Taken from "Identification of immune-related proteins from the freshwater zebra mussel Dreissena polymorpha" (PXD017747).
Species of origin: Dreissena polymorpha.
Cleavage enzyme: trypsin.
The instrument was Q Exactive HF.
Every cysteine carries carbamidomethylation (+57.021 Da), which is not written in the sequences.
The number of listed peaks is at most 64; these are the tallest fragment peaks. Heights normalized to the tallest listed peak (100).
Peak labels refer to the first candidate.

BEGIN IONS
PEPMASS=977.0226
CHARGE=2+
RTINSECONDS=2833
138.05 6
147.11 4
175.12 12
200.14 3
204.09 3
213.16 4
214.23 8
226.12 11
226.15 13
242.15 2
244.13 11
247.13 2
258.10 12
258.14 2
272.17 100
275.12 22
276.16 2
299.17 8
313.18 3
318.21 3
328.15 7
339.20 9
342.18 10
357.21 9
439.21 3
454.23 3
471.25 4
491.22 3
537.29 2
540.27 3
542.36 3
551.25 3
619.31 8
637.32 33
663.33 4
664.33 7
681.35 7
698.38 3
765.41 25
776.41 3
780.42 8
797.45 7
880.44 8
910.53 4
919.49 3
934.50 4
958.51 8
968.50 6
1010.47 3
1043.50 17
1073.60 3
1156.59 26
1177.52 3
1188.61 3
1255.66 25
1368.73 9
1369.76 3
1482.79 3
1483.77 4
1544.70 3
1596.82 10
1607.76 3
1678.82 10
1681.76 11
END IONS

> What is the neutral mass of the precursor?
1952.031 Da, i.e. (m/z − 1.00728) × 2.

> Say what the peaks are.
147.11 y1+ +K; 276.16 y2+ +E; 439.21 y3+ +Y; 540.27 y4+ +T; 637.32 y5+ +P; 765.41 y6+ +K; 880.44 y7+ +D; 1043.50 y8+ +Y; 1156.59 y9+ +L; 1255.66 y10+ +V; 1368.73 y11+ +L; 1482.79 y12+ +N; 1596.82 y13+ +N; 919.49 y15++ +KL; 244.13 b2+ +DK; 357.21 b3+ +L; 471.25 b4+ +N; 698.38 b6+ +NL; 797.45 b7+ +V; 910.53 b8+ +L; 1073.60 b9+ +Y; 537.29 b9++; 1188.61 b10+ +D; 258.14 y2-H2O+; 619.31 y5-H2O+; 226.12 b2-H2O+; 339.20 b3-H2O+; 454.23 b4-NH3+; 681.35 b6-NH3+; 780.42 b7-NH3+; 968.50 precursor-NH3++; 213.16 int(LV); 226.15 int(KP); 342.18 int(LNN); 491.22 int(PTYE)

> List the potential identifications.
DKLNNLVLYDKPTYEK [0.99]